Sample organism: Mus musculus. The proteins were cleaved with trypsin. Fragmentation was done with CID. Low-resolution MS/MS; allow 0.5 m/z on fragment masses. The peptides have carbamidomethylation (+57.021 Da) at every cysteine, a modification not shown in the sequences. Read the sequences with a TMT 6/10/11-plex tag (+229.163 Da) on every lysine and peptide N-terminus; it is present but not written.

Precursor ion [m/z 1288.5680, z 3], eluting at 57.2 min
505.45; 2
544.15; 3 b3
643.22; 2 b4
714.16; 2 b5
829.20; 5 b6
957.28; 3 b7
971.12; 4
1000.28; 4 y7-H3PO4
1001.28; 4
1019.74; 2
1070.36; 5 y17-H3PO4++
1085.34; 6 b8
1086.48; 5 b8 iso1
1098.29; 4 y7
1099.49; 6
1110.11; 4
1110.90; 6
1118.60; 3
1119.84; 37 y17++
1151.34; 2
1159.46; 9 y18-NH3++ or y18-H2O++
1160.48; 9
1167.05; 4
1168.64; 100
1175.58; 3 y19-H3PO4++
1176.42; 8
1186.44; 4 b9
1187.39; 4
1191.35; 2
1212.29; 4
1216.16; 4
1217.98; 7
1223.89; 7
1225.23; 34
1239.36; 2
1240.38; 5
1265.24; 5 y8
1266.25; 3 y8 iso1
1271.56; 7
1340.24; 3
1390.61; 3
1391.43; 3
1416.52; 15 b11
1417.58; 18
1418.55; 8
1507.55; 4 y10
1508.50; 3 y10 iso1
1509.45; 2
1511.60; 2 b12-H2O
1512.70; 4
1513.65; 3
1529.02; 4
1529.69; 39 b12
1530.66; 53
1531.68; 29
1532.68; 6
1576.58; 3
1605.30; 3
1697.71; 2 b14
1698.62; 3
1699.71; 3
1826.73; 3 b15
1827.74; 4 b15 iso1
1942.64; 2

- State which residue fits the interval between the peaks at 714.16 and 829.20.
  With a residue mass of 115.03, aspartate (D) matches the gap of 115.04.

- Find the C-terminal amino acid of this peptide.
  Lysine (K).

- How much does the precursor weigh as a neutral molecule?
  3862.682 Da [(m/z − 1.00728) × 3].

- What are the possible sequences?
  QADVADQQTTELPAENGETENQS(+79.97)PAS(+79.97)EEEK
ID confidence: fairly high

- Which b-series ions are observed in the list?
  b3, b4, b5, b6, b7, b8, b9, b11, b12, b14 and b15.